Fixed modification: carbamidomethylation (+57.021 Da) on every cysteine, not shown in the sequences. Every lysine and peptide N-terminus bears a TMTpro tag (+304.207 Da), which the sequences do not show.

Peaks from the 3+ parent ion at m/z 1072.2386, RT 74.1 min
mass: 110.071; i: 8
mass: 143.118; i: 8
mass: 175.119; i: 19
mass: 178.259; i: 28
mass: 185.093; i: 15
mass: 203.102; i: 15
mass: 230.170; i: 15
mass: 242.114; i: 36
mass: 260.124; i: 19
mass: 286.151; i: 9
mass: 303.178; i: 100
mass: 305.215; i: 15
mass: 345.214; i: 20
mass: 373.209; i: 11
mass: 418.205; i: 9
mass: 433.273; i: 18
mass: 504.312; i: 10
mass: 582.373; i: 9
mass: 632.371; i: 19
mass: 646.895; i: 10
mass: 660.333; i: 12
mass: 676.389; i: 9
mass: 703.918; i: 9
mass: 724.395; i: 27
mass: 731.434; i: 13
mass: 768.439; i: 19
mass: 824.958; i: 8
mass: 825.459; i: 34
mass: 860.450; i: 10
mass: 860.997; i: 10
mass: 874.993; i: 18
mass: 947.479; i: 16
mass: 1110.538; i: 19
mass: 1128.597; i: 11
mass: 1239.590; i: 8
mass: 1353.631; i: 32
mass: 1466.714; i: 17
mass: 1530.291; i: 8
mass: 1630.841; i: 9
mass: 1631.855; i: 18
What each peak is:
175.119  y1 +R
303.178  y2 +Q
418.205  y3 +D
660.333  y5 +LE
860.450  y7 +SI
947.479  y8 +S
1110.538  y9 +Y
1239.590  y10 +E
1353.631  y11 +N
1466.714  y12 +I
433.273  b1 +Q
504.312  b2 +A
632.371  b3 +Q
731.434  b4 +V
582.373  b5++ +K
646.895  b6++ +E
703.918  b7++ +N
768.439  b8++ +E
825.459  b9++ +N
874.993  b10++ +V
286.151  y2-NH3
305.215  cleaved tag
Best candidate: QAQVKENENVINEYSSILEDQR
P(correct): 99%
Molecular formula: C125[13C]14H226N34[15N]4O48
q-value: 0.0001
Organism: Mus musculus

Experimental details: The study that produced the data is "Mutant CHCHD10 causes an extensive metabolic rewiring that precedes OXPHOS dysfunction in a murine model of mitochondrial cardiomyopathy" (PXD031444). The sample originates from Mus musculus. Sample details: material: heart. Proteins were subjected to digestion with trypsin. Tandem mass spectra were obtained on Orbitrap Fusion Lumos by means of HCD fragmentation.